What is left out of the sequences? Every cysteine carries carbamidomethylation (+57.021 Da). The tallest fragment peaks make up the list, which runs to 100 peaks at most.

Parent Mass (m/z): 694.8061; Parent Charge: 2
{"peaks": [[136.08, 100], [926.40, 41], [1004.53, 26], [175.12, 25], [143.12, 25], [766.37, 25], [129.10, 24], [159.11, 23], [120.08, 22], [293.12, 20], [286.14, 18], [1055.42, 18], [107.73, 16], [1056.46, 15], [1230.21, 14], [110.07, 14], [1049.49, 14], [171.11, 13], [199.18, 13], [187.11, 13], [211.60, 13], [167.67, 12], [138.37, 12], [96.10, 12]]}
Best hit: GLYECGSGWFGR (very likely, 90%)
Mods: only the fixed ones
Calculated monoisotopic mass: 1387.5979 Da
Mass error: -0.2 ppm
Intensity explained: 55%
Bonds covered: 5 of 11
From protein: Peroxisomal hydratase-dehydrogenase-epimerase (ASPBRDRAFT_36029, A0A1L9UYQ0)
Assignments:
immonium F: 120.08
immonium Y: 136.08
a2: 143.12
b2: 171.11
y1: 175.12
int YE: 293.12
y7: 766.37
y8: 926.40
y9: 1055.42

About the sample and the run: The biological material was derived from Aspergillus brasiliensis CBS 101740. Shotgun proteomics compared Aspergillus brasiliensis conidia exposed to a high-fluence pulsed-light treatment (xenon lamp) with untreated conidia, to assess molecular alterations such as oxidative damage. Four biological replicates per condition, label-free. Sample details: strain: CBS 101740; material: conidia; treatment: pulsed light; dose: 1.24 J/cm2. Digestion protease: trypsin. The instrument used was Q Exactive HF.